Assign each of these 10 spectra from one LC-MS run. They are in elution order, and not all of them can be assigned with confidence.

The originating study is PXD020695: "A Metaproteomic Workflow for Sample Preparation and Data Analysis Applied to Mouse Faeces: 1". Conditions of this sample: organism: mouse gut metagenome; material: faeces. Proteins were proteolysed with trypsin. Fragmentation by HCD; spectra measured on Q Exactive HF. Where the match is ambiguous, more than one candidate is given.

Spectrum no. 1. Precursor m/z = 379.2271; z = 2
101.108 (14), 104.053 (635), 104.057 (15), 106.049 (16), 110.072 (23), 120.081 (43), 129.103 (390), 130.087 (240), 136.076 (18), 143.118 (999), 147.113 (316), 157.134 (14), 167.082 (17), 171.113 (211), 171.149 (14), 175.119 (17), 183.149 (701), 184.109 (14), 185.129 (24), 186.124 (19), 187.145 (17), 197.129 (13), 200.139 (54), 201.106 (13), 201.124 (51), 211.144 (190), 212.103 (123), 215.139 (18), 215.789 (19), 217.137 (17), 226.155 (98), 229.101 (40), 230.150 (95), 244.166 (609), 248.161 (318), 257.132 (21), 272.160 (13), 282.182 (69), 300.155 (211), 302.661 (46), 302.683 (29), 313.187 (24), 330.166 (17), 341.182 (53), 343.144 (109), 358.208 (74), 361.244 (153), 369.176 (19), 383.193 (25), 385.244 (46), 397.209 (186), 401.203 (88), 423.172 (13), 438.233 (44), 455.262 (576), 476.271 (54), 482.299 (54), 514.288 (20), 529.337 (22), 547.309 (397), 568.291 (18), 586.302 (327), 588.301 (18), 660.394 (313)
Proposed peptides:
1. LPADLTK | speculative, 35%
2. IPADLTK | speculative, 35%
3. PLADLTK | speculative, 10%
Interpreted peaks (top candidate):
y1 147.113
y2 248.161
y3 361.244
y4 476.271
y5 547.309
b2 211.144
b3 282.182
b4 397.209
y1-H2O 129.103
y1-NH3 130.087
y2-H2O 230.150
a2 183.149
internal ADL 300.155
internal DLT 330.166
internal ADLT 401.203
immonium K 101.108

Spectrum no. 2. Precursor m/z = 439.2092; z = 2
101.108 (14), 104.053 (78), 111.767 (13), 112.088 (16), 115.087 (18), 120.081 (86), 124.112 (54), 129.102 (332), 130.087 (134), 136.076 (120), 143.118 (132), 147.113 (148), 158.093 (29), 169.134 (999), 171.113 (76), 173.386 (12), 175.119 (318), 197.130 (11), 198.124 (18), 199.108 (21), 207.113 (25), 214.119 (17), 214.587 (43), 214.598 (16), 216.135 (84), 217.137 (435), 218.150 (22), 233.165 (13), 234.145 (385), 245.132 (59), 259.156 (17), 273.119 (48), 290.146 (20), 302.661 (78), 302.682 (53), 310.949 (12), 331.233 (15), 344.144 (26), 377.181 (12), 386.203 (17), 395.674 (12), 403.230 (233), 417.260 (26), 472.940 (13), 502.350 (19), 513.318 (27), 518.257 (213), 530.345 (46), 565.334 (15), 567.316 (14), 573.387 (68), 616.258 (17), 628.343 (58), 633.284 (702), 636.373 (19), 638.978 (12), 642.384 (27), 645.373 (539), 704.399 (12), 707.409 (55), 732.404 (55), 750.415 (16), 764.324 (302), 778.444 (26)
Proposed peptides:
1. LMDDLDR | tentative, 50%
2. IMDDLDR | tentative, 50%
These differ only by I and L, which have the same mass.
Interpreted peaks (top candidate):
y1 175.119
y2 290.146
y3 403.230
y4 518.257
y5 633.284
y6 764.324
b2 245.132
y1-NH3 158.093
y2-NH3 273.119
y3-NH3 386.203
y5-NH3 616.258
a2 217.137
internal DDL 344.144
immonium M 104.053
immonium R-NH3 112.088

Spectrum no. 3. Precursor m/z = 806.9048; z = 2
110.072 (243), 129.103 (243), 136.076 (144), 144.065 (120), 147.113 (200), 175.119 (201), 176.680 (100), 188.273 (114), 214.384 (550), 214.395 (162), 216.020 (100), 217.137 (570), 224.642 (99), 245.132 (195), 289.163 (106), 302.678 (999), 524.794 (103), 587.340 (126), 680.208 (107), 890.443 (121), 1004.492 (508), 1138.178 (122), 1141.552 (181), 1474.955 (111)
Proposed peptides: unassigned

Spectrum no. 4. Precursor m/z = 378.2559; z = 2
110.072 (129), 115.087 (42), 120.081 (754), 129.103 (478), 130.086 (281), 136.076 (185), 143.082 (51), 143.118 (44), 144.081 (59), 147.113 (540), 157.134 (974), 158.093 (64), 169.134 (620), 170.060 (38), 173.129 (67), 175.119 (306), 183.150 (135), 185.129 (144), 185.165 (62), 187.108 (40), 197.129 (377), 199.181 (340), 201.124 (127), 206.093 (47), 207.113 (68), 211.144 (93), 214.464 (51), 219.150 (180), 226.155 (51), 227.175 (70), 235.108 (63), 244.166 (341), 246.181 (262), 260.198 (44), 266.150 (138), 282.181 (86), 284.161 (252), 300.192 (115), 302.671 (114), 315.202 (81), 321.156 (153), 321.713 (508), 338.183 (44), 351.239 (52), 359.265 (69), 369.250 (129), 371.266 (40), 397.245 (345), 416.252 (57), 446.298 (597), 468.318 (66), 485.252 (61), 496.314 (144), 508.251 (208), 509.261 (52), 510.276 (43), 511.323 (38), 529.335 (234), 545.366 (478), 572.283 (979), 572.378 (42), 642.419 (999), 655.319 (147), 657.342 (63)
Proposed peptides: no reliable match

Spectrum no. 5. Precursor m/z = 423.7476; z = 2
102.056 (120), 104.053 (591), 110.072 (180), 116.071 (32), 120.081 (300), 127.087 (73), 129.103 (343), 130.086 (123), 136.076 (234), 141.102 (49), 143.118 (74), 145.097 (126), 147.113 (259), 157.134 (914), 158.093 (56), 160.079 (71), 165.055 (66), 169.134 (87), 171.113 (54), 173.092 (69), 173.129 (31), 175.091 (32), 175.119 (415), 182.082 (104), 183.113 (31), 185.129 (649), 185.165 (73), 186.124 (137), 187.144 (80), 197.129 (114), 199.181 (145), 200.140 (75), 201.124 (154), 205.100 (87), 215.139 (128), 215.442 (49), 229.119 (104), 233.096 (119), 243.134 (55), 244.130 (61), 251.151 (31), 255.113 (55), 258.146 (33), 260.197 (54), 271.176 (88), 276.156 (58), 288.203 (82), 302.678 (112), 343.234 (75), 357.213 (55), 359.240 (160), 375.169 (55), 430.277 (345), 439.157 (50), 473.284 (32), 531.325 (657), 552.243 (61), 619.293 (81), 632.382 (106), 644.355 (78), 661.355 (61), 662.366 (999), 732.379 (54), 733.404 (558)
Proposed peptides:
1. LAMTAAIR | firm, 99%
Explained intensity: 59%
Bonds covered: 7 of 7
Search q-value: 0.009
Order taken from the database: none
Interpreted peaks:
y1 175.119
y2 288.203
y3 359.240
y4 430.277
y5 531.325
y6 662.366
y7 733.404
b2 185.129
y1-NH3 158.093
y2-NH3 271.176
y6-H2O 644.355
a2 157.134
internal TA-CO 145.097
internal TA 173.092
internal MT-CO 205.100
internal MT 233.096
internal TAA 244.130
internal TAAI 357.213
internal AMTA 375.169
immonium M 104.053

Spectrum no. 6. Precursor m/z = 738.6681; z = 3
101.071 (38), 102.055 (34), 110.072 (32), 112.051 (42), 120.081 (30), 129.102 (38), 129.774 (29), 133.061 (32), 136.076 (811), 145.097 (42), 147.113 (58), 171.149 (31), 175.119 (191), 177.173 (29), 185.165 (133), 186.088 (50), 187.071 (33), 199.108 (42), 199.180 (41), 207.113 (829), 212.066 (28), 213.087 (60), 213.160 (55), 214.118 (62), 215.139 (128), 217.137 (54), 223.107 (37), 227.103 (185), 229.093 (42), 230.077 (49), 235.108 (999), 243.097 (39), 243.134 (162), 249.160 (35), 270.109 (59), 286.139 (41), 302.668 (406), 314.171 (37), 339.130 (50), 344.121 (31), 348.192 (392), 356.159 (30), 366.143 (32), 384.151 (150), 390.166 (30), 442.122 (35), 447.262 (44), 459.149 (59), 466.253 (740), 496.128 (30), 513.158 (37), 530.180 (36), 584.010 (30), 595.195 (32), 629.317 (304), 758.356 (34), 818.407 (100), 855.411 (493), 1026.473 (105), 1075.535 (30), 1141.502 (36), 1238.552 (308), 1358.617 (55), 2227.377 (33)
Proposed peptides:
1. AYIVNNDDAPDGNPEYPGHR | firm, 99%
Explained intensity: 76%
Bonds covered: 11 of 19
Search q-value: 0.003
Order taken from the database: A1-Y2, N5-A9, G12-N13, P17-H19
Interpreted peaks:
y1 175.119
y4 466.253
y5 629.317
y6 758.356
y7 855.411
y9 1026.473
y10 1141.502
y11 1238.552
b2 235.108
b3 348.192
b4 447.262
a2 207.113
internal IV-CO 185.165
internal DA 187.071
internal PE-CO 199.108
internal PD 213.087
internal IV 213.160
internal VN 214.118
internal PE 227.103
internal NN 229.093
internal ND 230.077
internal PDG 270.109
internal NND 344.121
internal PDGN 384.151
internal PEY 390.166
internal NNDD 459.149
immonium E 102.055
immonium H 110.072
immonium Y 136.076

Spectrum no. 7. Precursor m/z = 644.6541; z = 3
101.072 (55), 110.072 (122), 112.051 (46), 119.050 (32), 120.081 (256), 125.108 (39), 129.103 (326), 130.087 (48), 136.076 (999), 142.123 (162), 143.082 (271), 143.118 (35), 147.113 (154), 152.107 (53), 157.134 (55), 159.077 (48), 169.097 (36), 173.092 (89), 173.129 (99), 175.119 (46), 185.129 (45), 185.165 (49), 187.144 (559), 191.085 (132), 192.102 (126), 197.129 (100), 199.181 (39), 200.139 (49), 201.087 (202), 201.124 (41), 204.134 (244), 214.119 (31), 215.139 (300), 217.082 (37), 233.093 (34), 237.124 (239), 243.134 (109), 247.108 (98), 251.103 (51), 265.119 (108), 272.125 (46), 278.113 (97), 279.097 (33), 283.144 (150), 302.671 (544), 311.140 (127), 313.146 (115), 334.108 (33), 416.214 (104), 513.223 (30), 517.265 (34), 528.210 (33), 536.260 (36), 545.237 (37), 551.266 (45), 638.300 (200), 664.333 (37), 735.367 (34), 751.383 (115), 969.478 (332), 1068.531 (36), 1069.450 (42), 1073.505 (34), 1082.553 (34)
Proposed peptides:
1. LTYNSAAEIPHAFTPDGK | firm, 98%
Explained intensity: 63%
Bonds covered: 8 of 17
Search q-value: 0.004
Order taken from the database: L1-T2, Y3-I9, P10-H11, P15-D16
Interpreted peaks:
y1 147.113
y2 204.134
y4 416.214
y5 517.265
y6 664.333
y7 735.367
y9 969.478
b2 215.139
y1-H2O 129.103
y1-NH3 130.087
b2-H2O 197.129
a2 187.144
internal AA 143.082
internal SA 159.077
internal AE-CO 173.092
internal AE 201.087
internal TY-CO 237.124
internal EI 243.134
internal TY-H2O 247.108
internal TY 265.119
internal AAE 272.125
internal YN 278.113
immonium H 110.072
immonium F 120.081
immonium Y 136.076

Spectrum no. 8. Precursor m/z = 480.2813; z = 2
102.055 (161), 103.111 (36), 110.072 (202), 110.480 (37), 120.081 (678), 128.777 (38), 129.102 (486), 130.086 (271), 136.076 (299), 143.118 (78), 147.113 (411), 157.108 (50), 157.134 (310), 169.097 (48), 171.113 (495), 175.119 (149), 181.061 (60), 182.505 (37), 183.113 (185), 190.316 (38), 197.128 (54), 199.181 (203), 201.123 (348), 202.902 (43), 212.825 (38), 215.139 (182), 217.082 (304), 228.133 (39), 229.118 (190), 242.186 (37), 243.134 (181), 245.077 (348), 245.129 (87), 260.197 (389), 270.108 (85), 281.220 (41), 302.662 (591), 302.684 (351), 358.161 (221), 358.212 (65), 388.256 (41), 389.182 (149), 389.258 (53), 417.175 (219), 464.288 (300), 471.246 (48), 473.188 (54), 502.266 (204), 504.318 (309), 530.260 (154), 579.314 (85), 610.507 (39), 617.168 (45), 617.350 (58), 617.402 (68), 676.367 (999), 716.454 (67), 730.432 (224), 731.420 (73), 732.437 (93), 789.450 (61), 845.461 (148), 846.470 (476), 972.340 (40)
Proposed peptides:
1. IGLPDGFLK | firm, 98%
Explained intensity: 44%
Bonds covered: 7 of 8
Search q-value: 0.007
Order taken from the database: G6-F7
Interpreted peaks:
y1 147.113
y2 260.197
y4 464.288
y5 579.314
y6 676.367
y7 789.450
y8 846.470
b2 171.113
y1-H2O 129.102
y1-NH3 130.086
y2-H2O 242.186
a2 143.118
internal PDG 270.108
internal PDGF 417.175
internal PDGFL 530.260
immonium F 120.081

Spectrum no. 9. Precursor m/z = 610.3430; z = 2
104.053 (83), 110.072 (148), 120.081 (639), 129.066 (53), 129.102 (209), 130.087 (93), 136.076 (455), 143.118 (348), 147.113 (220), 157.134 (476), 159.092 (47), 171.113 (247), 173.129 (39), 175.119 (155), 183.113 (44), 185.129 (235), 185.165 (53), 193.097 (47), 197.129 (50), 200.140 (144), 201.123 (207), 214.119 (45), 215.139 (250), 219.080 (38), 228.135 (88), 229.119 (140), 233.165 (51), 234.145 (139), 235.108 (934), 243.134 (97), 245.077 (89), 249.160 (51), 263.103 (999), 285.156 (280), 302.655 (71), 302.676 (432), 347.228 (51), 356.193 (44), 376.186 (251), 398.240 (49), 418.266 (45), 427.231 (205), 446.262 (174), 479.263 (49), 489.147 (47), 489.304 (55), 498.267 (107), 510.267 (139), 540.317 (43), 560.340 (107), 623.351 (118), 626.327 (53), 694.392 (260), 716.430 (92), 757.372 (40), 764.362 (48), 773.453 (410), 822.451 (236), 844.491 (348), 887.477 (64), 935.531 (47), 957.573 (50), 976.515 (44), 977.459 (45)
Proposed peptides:
1. DFLAGGVAAAISK | good, 90%
Explained intensity: 61%
Bonds covered: 10 of 12
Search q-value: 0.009
Order taken from the database: D1-F2, G6-V7
Interpreted peaks:
y1 147.113
y2 234.145
y3 347.228
y4 418.266
y5 489.304
y6 560.340
y8 716.430
y9 773.453
y10 844.491
y11 957.573
b2 263.103
b3 376.186
y1-H2O 129.102
y1-NH3 130.087
a2 235.108
internal AG 129.066
internal VA-CO 143.118
internal LA-CO 157.134
internal VA 171.113
internal IS-CO 173.129
internal IS-H2O 183.113
internal LA 185.129
internal IS 201.123
internal GGV 214.119
internal GVA 228.135
internal AGGV 285.156
immonium F 120.081

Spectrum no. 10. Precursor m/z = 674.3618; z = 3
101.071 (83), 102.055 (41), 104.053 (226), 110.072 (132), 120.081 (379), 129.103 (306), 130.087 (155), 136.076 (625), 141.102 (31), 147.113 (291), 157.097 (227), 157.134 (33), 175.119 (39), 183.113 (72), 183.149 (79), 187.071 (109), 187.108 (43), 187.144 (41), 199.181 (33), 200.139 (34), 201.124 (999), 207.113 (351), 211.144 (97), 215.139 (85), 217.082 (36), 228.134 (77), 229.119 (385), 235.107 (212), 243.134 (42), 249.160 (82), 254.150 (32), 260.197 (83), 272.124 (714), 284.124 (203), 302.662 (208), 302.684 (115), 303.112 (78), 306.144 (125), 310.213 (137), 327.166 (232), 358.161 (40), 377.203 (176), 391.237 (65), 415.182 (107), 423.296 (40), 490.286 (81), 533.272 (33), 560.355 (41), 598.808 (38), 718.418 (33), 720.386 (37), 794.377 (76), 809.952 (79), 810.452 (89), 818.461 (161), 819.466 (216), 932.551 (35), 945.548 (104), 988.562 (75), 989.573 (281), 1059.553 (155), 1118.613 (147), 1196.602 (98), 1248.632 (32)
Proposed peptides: none found